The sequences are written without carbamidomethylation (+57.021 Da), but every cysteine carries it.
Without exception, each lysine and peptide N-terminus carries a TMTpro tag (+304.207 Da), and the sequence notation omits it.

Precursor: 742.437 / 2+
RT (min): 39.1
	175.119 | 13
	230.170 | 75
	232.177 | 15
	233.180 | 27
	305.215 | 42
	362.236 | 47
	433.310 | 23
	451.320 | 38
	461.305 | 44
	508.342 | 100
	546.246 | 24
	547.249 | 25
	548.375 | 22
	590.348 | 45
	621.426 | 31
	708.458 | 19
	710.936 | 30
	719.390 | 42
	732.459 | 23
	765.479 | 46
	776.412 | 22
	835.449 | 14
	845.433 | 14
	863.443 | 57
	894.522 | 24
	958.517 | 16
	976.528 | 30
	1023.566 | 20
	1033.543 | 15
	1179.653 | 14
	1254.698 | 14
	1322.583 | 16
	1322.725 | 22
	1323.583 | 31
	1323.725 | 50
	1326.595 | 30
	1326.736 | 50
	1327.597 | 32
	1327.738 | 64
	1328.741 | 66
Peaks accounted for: whole tag at 305.215, b1 at 362.236, a2 at 433.310, y1 at 451.320, b2 at 461.305, y2 at 508.342, b3 at 590.348, y3 at 621.426, y4 at 708.458, b4 at 719.390, y5 at 765.479, b5 at 776.412, a6 at 835.449, b6-H2O at 845.433, b6 at 863.443, y6 at 894.522, b7-H2O at 958.517, b7 at 976.528, y7 at 1023.566, b8 at 1033.543
Candidate: GVEEGSIGK
Assignment confidence: near certain, 99%
PTMs: only the fixed ones
Matched intensity: 52%
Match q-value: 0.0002
Protein: Polymerase acidic protein (PA, A0A8F9WB49)
Organism: Influenza A
Residues the ladder does not order: none

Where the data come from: Sample details: organism: Homo sapiens; influenza A virus; strain: A549; material: cells; fraction: F13. Peptides were generated by digestion with trypsin. Fragmentation technique: HCD.